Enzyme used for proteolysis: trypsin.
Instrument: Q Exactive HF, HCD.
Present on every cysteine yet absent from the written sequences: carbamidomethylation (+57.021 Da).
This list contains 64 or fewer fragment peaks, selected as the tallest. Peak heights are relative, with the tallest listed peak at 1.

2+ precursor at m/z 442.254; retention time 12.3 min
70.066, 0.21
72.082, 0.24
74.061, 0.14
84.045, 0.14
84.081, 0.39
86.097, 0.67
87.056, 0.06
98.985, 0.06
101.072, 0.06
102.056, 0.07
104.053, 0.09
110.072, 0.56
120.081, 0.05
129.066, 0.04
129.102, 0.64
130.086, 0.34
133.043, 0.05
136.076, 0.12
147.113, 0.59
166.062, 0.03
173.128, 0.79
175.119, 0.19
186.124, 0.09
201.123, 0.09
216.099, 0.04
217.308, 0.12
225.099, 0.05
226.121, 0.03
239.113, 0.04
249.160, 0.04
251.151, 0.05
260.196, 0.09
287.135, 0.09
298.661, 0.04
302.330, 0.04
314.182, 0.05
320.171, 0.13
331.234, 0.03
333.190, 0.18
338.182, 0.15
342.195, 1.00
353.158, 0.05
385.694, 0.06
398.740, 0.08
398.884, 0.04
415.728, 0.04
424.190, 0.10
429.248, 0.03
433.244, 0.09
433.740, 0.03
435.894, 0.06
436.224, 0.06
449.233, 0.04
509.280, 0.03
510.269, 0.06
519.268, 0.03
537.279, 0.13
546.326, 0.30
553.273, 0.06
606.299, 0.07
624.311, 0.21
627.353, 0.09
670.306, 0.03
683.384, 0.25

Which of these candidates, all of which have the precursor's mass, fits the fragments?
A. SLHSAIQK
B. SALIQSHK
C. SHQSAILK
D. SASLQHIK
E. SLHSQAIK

Candidate E, SLHSQAIK. Matched ions (b and y): 7 for A, 2 for B, 6 for C, 4 for D and 11 for E.

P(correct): 99%
Assigned peaks: immonium Q-NH3 84.045; immonium K-NH3 84.081; immonium L/I 86.097; immonium Q 101.072; immonium H 110.072; y1-H2O 129.102; y1-NH3 130.086; y1 147.113; a2 173.128; b2 201.123; internal SQ 216.099; internal HS 225.099; internal LH 251.151; y2 260.196; internal SQA 287.135; b3-H2O 320.171; y3 331.234; y6-H2O++ 333.190; b3 338.182; y6++ 342.195; internal HSQ 353.158; y7++ 398.740; precursor-H2O++ 433.244; precursor-NH3++ 433.740; y5 546.326; b5 553.273; b6-H2O 606.299; b6 624.311; y6 683.384